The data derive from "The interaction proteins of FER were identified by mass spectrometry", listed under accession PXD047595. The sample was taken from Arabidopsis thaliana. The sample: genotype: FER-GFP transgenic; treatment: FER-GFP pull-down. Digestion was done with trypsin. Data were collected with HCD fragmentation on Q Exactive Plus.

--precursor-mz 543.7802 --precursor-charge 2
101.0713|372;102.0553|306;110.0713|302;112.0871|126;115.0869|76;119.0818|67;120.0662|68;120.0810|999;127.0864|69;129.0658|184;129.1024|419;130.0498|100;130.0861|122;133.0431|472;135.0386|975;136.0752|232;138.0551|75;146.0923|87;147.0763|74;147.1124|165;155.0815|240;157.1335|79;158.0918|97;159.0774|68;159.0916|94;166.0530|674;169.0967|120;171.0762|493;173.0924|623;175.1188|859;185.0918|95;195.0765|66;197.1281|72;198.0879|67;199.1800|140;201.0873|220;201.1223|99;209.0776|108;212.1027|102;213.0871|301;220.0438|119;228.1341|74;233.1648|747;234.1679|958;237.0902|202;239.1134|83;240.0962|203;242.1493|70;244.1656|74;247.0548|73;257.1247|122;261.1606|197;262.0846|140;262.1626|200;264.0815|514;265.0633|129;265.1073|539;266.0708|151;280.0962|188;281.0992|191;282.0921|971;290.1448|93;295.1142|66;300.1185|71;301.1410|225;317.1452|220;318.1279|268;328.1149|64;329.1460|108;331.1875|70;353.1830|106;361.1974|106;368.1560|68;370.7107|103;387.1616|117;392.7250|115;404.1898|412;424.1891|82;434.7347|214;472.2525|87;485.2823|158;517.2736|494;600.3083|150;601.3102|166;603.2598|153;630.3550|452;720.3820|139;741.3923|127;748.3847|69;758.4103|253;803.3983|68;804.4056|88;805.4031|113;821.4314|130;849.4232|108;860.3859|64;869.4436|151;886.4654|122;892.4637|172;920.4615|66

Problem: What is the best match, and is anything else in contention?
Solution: AEQQLINDR
Est. probability: 99%

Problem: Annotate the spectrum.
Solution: y1 at 175.1188; y2 at 290.1448; y3 at 404.1898; y4 at 517.2736; y5 at 630.3550; y6 at 758.4103; y7 at 886.4654; b2 at 201.0873; b3 at 329.1460; y1-NH3 at 158.0918; y3-NH3 at 387.1616; y6-NH3 at 741.3923; y6-H2O 2+ at 370.7107; y7-NH3 at 869.4436; y7-H2O 2+ at 434.7347; a2 at 173.0924; imm. Q at 101.0713; imm. E at 102.0553; imm. R-NH3 at 112.0871

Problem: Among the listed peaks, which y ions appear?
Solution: y1, y2, y3, y4, y5, y6 and y7.